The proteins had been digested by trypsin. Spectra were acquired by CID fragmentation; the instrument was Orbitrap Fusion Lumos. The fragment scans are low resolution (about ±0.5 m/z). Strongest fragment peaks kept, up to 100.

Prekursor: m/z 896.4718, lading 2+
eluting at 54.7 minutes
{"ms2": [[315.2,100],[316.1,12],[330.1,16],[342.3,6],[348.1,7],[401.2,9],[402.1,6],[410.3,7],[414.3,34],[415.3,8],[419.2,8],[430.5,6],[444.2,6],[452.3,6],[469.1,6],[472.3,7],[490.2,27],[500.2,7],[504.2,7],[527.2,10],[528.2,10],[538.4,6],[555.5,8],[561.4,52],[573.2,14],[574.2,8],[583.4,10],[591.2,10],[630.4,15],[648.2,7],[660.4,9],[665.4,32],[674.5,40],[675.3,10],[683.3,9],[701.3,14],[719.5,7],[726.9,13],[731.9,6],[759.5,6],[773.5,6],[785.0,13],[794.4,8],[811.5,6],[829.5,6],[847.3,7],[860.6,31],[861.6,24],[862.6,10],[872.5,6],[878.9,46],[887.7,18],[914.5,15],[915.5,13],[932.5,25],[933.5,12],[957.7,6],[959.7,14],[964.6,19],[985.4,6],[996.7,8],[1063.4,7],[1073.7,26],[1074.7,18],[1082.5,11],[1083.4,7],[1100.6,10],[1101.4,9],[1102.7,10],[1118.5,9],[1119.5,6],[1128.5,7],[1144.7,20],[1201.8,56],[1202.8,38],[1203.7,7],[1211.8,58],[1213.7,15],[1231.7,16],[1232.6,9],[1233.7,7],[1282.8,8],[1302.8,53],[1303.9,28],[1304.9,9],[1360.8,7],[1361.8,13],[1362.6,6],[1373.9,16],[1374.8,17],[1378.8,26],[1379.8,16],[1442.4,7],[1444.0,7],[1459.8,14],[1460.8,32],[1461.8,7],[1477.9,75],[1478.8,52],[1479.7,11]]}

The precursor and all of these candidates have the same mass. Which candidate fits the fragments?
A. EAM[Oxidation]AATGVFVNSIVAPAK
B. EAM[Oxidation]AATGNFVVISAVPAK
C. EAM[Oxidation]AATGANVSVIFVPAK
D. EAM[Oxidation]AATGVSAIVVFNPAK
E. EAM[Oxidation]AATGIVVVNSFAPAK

C.

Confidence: 0.99
Ions assigned: y3 (315.2) | y4 (414.3) | y5 (561.4) | y6 (674.5) | y7 (773.5) | y8 (860.6) | y9 (959.7) | y10 (1073.7) | y11 (1144.7) | y12 (1201.8) | y13 (1302.8) | y14 (1373.9) | b3 (348.1) | b4 (419.2) | b5 (490.2) | b6 (591.2) | b7 (648.2) | b8 (719.5) | b10 (932.5) | b12 (1118.5) | b13 (1231.7) | b14 (1378.8) | b15 (1477.9) | b4-H2O (401.2) | b5-H2O (472.3) | b7-H2O (630.4) | b8-H2O (701.3) | b10-H2O (914.5) | b12-H2O (1100.6) | b13-H2O (1213.7) | b14-H2O (1360.8) | b14-NH3 (1361.8) | b15-H2O (1459.8) | y11++ or b6-H2O (573.2) | p-H2O++ (887.7) | y4 iso1 (415.3) | y6 iso1 (675.3) | b10 iso1 (933.5) | y10 iso1 (1074.7) | b12-H2O iso1 (1101.4) | b12 iso1 (1119.5) | y12 iso1 (1202.8) | b13 iso1 (1232.6) | y13 iso1 (1303.9) | b14-NH3 iso1 (1362.6) | b14 iso1 (1379.8) | b15 iso1 (1478.8)